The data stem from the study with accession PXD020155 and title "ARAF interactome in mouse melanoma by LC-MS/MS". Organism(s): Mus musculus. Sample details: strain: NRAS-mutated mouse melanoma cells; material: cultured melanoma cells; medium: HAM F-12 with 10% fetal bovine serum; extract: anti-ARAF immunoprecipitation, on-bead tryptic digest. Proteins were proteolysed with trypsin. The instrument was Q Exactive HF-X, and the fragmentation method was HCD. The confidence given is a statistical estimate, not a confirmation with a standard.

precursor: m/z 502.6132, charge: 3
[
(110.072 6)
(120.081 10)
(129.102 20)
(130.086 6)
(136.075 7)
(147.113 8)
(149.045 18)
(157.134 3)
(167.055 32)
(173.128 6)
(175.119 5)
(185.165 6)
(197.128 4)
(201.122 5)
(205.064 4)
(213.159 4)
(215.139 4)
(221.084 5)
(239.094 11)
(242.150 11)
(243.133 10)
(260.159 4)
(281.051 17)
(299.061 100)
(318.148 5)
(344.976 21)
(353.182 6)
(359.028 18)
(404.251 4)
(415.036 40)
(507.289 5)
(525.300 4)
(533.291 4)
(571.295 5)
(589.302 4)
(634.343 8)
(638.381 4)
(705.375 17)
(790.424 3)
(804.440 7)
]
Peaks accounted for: 147.113 (y1), 404.251 (y3), 533.291 (y4), 634.343 (y5), 705.375 (y6), 804.440 (y7), 205.064 (b2), 318.148 (b3), 589.302 (b6), 129.102 (y1-H2O), 130.086 (y1-NH3), 525.300 (b6-CH4SO), 571.295 (b6-H2O)
Leading candidate: M(ox)GLAISLVATEKEK
Est. probability: 99%
Other contenders: none
PTMs: oxidation on M1
Explained intensity: 21%
Backbone bonds with an ion: 9 of 13
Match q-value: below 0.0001
Protein match: ATP-dependent RNA helicase DDX1 (Ddx1, Q91VR5)
Organism: Mus musculus
Observed mass: 1504.818 Da
Order not fixed by the main ion series: M1-G2, A4-S6, K12-E13